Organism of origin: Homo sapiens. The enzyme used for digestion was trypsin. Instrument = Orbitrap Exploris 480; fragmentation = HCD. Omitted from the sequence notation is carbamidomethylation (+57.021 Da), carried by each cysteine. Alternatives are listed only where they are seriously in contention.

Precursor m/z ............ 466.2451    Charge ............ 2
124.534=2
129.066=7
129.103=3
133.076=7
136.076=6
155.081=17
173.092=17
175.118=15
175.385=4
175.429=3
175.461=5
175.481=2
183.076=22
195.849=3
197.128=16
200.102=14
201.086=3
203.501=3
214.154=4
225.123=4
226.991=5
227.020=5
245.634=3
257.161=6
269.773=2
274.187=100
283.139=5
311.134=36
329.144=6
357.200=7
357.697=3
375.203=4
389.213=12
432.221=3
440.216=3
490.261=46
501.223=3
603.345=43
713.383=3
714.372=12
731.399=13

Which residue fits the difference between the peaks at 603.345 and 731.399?
A difference of 128.054 is observed; it matches glutamine (Q), residue mass 128.059.

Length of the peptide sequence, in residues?
8 residues in total.

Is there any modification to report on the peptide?
Nope.

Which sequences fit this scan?
EAQITDVR
Est. probability: 99%

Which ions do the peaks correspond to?
173.092 (a2), 175.118 (y1), 183.076 (b2-H2O), 200.102 (internal-AQ), 201.086 (b2), 245.634 (y4++), 257.161 (y2-NH3), 274.187 (y2), 311.134 (b3-H2O), 329.144 (b3), 357.200 (y6-H2O++), 389.213 (y3), 490.261 (y4), 603.345 (y5), 714.372 (y6-NH3), 731.399 (y6)